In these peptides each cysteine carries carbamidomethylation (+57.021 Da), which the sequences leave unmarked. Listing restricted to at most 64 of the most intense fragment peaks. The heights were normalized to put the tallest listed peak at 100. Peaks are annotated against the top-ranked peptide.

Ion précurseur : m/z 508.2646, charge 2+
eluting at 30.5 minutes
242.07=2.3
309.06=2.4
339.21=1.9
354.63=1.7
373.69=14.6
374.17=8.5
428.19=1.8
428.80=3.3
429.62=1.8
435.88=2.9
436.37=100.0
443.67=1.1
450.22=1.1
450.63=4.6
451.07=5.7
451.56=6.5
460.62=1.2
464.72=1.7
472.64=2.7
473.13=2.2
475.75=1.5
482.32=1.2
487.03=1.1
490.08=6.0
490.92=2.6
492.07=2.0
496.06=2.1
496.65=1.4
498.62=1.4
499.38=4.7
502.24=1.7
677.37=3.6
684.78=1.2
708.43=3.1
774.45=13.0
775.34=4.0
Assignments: 436.37 [y9++ or b5], 774.45 [y8], 499.38 [p-H2O++], 775.34 [y8 iso1], 677.37 [y7], 242.07 [b3]
Best candidate: SGPPPGFTGAK
Chance of being right: 0.90
Modifications: none | Share of listed intensity explained: 58% | Backbone bonds with an ion: 2 of 10 | Neutral mass: 1014.515 Da | Order taken from the database: S1-P3, P5-K11

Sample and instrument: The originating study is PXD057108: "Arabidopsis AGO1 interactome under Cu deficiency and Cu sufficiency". Species: Arabidopsis thaliana. Seedlings grown 12 days on Cu-sufficient or Cu-deficient plates; TST-AGO1 complexes purified on Strep-Tactin XT; short SDS-PAGE, in-gel trypsin digestion, C18 desalting; nanoLC C18 60 min gradient, Orbitrap Fusion positive DDA Top50 with CID ion-trap MS/MS. Sample details: strain: Col-0; material: seedlings; time: 12 days growth; extract: Strep-Tactin affinity purification of TST-AGO1 complexes. Proteolysis: trypsin. Instrument used: Orbitrap Fusion. Fragmentation used: CID. Fragment m/z values are accurate only to about 0.5.